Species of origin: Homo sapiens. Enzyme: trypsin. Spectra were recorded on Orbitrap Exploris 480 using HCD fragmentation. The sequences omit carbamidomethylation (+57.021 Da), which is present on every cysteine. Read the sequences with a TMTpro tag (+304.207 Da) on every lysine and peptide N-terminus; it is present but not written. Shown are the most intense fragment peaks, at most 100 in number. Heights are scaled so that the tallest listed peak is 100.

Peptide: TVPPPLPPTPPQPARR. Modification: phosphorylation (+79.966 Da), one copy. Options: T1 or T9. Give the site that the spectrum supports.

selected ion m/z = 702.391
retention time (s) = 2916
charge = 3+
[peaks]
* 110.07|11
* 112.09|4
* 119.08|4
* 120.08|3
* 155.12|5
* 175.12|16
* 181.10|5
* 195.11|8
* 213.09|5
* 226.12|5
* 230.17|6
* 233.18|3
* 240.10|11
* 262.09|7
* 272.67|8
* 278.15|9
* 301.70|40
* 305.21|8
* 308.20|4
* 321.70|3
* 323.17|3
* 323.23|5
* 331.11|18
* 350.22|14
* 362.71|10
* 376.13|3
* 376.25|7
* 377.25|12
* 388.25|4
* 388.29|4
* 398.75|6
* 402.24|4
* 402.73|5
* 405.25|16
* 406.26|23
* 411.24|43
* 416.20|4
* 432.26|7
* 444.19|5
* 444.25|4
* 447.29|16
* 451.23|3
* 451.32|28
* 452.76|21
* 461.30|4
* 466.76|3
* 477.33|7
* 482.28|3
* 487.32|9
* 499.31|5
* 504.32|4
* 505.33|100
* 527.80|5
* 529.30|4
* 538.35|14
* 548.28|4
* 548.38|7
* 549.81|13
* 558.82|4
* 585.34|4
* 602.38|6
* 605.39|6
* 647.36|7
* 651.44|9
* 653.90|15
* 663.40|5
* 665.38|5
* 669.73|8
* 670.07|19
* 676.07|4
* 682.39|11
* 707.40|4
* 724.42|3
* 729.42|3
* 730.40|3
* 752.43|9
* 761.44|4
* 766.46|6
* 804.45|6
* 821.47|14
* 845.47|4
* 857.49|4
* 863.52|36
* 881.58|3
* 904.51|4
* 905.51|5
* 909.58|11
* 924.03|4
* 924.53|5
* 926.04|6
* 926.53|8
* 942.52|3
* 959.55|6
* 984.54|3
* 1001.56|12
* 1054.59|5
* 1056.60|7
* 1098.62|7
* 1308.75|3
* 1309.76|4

The evidence from b1 at 406.26, b2 at 505.33 and b6 at 909.58 fits T9 and not T1. The peptide is TVPPPLPPT(ph)PPQPARR; the site is T9.

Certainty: very strong, 99%
Fragment ions: 112.09 (immonium R-NH3); 175.12 (y1); 305.21 (intact tag); 308.20 (internal PPL); 323.17 (internal PPQ); 362.71 (y6(2+)); 376.13 (internal PPT(ph)); 402.73 (y7-NH3(2+)); 405.25 (internal PPPL); 406.26 (b1); 411.24 (y7(2+)); 452.76 (y8-H3PO4(2+)); 477.33 (a2); 482.28 (y4-NH3); 487.32 (b2-H2O); 499.31 (y4); 505.33 (b2); 549.81 (y10-H3PO4(2+)); 602.38 (b3); 647.36 (internal PPQPAR); 669.73 (prec-H3PO4(3+)); 670.07 (prec-H3PO4(3+)+i); 707.40 (y6-NH3); 724.42 (y6); 804.45 (y7-NH3); 821.47 (y7); 881.58 (a6); 904.51 (y8-H3PO4); 905.51 (y8-H3PO4+i); 909.58 (b6); 1001.56 (y9-H3PO4); 1098.62 (y10-H3PO4); 1308.75 (y12-H3PO4); 1309.76 (y12-H3PO4+i)